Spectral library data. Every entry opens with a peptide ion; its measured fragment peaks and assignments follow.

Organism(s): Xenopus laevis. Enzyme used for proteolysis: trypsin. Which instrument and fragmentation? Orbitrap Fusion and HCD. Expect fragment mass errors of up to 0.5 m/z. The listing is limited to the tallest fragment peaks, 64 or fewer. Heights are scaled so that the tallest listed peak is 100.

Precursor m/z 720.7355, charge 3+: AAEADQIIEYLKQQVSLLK
129.18, 65 = y1-H2O
136.12, 42 = imm Y
143.12, 100 = b2
147.00, 40 = y1
173.21, 28
186.22, 27
201.15, 34
215.12, 48
244.22, 47 = a3
245.12, 49
272.14, 62 = b3
315.08, 39
316.03, 20
336.56, 24
356.42, 21
357.21, 44
396.12, 20
432.82, 22
460.17, 21 = y4
461.17, 30
470.35, 27
485.54, 28
497.42, 24
510.06, 21
529.11, 23 = y9++
560.97, 25
578.50, 21
587.40, 22
596.25, 22
610.45, 45 = y10++
612.36, 29
615.58, 27
636.33, 33
674.81, 43 = y11++
676.39, 37
723.24, 35
731.48, 66 = y12++
737.07, 62
769.56, 26
787.83, 39 = y13++
818.29, 22
837.58, 60
852.68, 23
865.10, 22
868.60, 27
887.12, 25
909.89, 76 = y15++
935.97, 24
943.49, 25 = y8
944.86, 98 = y16++
945.54, 58
948.75, 26
1000.64, 36
1010.84, 26
1028.28, 24
1056.59, 33 = y9
1057.82, 23
1120.38, 28
1121.12, 28
1206.35, 30
1219.75, 40 = y10
1220.65, 27 = y10 M+1
1228.62, 20
1348.77, 37 = y11
How sure: 99%